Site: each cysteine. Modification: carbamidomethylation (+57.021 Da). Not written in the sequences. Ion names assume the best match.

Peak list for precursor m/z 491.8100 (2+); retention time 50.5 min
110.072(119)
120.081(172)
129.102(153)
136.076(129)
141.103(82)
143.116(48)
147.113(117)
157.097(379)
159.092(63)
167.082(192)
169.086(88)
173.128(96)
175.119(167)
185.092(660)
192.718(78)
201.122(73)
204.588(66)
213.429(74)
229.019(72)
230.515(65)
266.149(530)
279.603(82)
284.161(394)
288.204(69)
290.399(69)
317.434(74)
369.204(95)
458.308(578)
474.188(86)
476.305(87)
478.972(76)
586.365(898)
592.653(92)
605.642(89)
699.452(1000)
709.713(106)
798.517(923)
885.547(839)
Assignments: 175.119: y1, 288.204: y2, 458.308: y4, 586.365: y5, 699.452: y6, 798.517: y7, 885.547: y8, 185.092: b2, 284.161: b3, 167.082: b2-H2O, 266.149: b3-H2O, 157.097: a2
Peptide candidates:
1. PSVLQGLLR, fairly confident, 90%
Elemental formula: C44H79N13O12
Precursor mass error: +8.5 ppm
From protein: E3 ubiquitin-protein ligase UBR4 (UBR4, Q5T4S7)
Species: Homo sapiens
Order taken from the database: G6-L7

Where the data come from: The biological source of the sample is Homo sapiens. Fragment ions were generated by HCD.